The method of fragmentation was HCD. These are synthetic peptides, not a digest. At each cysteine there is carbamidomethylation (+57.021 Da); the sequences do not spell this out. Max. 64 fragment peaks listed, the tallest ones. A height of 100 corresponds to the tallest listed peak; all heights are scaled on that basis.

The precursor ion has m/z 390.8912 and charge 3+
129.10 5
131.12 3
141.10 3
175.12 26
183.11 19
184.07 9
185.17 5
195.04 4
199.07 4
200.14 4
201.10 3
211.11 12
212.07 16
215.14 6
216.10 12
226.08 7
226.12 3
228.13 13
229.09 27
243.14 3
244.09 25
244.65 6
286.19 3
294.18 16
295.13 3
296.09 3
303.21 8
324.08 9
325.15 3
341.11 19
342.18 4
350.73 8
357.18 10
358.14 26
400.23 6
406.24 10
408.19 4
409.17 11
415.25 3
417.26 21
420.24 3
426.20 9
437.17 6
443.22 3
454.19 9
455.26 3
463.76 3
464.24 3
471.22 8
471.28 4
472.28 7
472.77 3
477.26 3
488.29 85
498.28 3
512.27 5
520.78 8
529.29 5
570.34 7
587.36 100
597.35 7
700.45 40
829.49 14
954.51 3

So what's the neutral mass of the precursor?
Subtract 1.00728 from the m/z and multiply the result by 3: 1169.652 Da.

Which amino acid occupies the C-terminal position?
Arginine, i.e. R.

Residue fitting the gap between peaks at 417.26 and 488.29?
The separation is 71.03, consistent with alanine (A) at residue mass 71.04.

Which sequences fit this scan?
LNNEIVANKR (0.99)

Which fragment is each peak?
m/z 175.12: y1+
m/z 303.21: y2+
m/z 417.26: y3+
m/z 488.29: y4+
m/z 244.65: y4++
m/z 587.36: y5+
m/z 294.18: y5++
m/z 700.45: y6+
m/z 350.73: y6++
m/z 829.49: y7+
m/z 415.25: y7++
m/z 529.29: y9++
m/z 228.13: b2+
m/z 342.18: b3+
m/z 471.22: b4+
m/z 286.19: y2-NH3+
m/z 400.23: y3-NH3+
m/z 570.34: y5-NH3+
m/z 406.24: y7-H2O++
m/z 463.76: y8-NH3++
m/z 520.78: y9-NH3++
m/z 211.11: b2-NH3+
m/z 325.15: b3-NH3+
m/z 454.19: b4-NH3+
m/z 200.14: a2+
m/z 443.22: a4+
m/z 201.10: int(NN-CO)
m/z 216.10: int(NE-CO)
m/z 226.08: int(NE-H2O)
m/z 229.09: int(NN)
m/z 244.09: int(NE)
m/z 357.18: int(NEI)
m/z 358.14: int(NNE)